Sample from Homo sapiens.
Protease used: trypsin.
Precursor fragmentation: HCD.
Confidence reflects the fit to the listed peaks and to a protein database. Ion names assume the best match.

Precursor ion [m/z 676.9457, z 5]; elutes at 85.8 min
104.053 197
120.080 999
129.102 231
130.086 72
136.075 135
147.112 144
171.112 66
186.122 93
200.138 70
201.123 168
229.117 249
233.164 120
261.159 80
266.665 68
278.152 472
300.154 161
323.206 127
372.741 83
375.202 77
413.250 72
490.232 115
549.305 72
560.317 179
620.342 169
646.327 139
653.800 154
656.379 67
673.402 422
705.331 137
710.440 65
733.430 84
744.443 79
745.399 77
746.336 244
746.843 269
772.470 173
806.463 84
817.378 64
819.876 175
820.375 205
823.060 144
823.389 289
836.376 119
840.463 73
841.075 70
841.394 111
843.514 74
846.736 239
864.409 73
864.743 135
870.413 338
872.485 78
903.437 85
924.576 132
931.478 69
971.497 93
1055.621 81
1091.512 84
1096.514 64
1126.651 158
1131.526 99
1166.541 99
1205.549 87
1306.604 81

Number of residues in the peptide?
29 residues long.

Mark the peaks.
* 147.11 = y1
* 278.15 = y2
* 490.23 = y4
* 646.33 = y5
* 745.40 = y6
* 931.48 = y7
* 1091.51 = y8
* 1205.55 = y9
* 1306.60 = y10
* 653.80 = y10^2+
* 746.34 = y12^2+
* 819.88 = y13^2+
* 823.06 = y20^3+
* 846.74 = y21^3+
* 870.41 = y22^3+
* 903.44 = y23^3+
* 186.12 = b2
* 413.25 = b4
* 560.32 = b5
* 673.40 = b6
* 772.47 = b7
* 843.51 = b8
* 806.46 = b15^2+
* 129.10 = y1-H2O
* 130.09 = y1-NH3
* 656.38 = b6-NH3
* 171.11 = internal-VA
* 233.16 = internal-IF-CO
* 261.16 = internal-IF
* 375.20 = internal-NIF
* 104.05 = M immonium
* 120.08 = F immonium
* 746.84 = y12^2+ isotope
* 820.38 = y13^2+ isotope
* 823.39 = y20^3+ isotope

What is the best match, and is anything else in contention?
GKNIFLVAATLRPETMFGQTNC(cam)WVRPDMK
ID confidence: very strong, 99%
Other candidates: none

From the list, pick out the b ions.
b2, b4, b5, b6, b7, b8 and b15.

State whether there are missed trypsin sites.
It contains 1, located after K2.

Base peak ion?
m/z 120.080, ion F immonium, the immonium ion of phenylalanine.

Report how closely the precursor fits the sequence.
Since the calculated m/z is 676.9471, the error works out to -2.1 ppm.